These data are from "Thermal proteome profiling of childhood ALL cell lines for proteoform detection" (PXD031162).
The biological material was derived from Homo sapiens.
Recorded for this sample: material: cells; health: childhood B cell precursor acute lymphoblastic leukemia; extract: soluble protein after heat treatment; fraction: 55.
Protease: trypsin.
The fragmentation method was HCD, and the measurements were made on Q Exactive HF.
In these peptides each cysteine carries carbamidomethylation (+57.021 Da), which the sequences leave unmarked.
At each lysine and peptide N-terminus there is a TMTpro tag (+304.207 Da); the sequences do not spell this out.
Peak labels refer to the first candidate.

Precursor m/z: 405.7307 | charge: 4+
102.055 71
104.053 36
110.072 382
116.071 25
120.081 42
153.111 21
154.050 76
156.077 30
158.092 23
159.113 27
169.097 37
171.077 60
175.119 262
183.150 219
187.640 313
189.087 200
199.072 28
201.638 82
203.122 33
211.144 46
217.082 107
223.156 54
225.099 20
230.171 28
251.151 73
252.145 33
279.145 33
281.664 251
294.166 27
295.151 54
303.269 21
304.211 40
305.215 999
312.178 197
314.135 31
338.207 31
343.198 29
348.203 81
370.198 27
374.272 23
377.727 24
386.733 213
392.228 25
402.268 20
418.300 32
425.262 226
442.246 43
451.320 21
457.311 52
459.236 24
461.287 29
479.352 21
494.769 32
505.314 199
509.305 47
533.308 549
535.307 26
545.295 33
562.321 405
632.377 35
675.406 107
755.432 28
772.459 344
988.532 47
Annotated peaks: 175.119 -> y1 | 312.178 -> y2 | 425.262 -> y3 | 562.321 -> y4 | 281.664 -> y4^2 | 675.406 -> y5 | 338.207 -> y5^2 | 772.459 -> y6 | 386.733 -> y6^2 | 988.532 -> y8 | 494.769 -> y8^2 | 402.268 -> b1 | 533.308 -> b2 | 632.377 -> b3 | 158.092 -> y1-17 | 294.166 -> y2-18 | 295.151 -> y2-17 | 545.295 -> y4-17 | 755.432 -> y6-17 | 442.246 -> y7-18^2 | 374.272 -> a1 | 505.314 -> a2 | 183.150 -> int PI-28 | 189.087 -> int SE-28 | 199.072 -> int SE-18 | 211.144 -> int PI | 217.082 -> int SE | 223.156 -> int IH-28 | 251.151 -> int IH | 314.135 -> int SEP | 348.203 -> int PIH | 461.287 -> int PIHI | 102.055 -> immonium E | 104.053 -> immonium M | 110.072 -> immonium H | 305.215 -> cleaved tag
Possible peptides: {"PMVSEPIHIHR": "confident, 99%"}
Molecular formula: C66[13C]7H119N19[15N]2O18S
Calculated mass: 1618.8938 Da
Explained intensity: 81%
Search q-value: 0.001
Order not fixed by the main ion series: S4-E5